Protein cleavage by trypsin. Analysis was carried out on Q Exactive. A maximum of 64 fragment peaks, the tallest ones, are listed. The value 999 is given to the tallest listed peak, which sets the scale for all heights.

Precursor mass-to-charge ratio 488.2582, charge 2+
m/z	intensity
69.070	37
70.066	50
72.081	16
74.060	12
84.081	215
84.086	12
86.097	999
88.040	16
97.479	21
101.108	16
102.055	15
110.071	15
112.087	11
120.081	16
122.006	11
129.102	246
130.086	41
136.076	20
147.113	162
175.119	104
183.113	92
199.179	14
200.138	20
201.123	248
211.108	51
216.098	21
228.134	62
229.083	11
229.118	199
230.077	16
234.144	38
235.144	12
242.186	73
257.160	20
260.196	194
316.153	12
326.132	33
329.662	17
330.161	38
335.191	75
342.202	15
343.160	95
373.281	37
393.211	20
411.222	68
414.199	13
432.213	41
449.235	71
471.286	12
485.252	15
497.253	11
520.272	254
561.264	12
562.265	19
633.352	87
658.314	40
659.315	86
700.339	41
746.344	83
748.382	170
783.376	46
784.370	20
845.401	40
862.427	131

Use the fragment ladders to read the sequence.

The precursor has m/z 488.2582 and charge 2+, which gives a neutral mass of 974.502 Da.

y ladder as read from the C-terminus, with water plus a proton (19.018) as the base:
y1 147.113: +128.095 = K
y2 234.144: +87.031 = S
y3 335.191: +101.047 = T
y4 449.235: +114.044 = N
y5 520.272: +71.037 = A
y6 633.352: +113.080 = L/I
y7 748.382: +115.030 = D
y8 862.427: +114.045 = N
From: last y ion; to: whole peptide (MH+); difference: 113.08 = L/I

b series | from N-terminus | start H+ (1.007):
b2 228.134: +227.127 = tentatively A + R, or L/I + N, or Q + V, order unknown
b3 343.160: +115.026 = D

INDIANTSK is the matched peptide, and its calculated mass is 974.503 Da. These steps cannot tell L from I.

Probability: 99%
Matched peaks:
- 74.06: T immonium
- 84.08: K-NH3 immonium
- 86.10: L/I immonium
- 88.04: D immonium
- 101.11: K immonium
- 129.10: y1-H2O
- 130.09: y1-NH3
- 147.11: y1
- 200.14: a2
- 201.12: internal DI-CO
- 211.11: b2-NH3
- 216.10: internal NT
- 228.13: b2
- 229.12: internal DI
- 230.08: internal ND
- 234.14: y2
- 326.13: b3-NH3
- 335.19: y3
- 343.16: b3
- 414.20: internal NDIA
- 449.24: y4
- 520.27: y5
- 633.35: y6
- 748.38: y7
- 845.40: y8-NH3
- 862.43: y8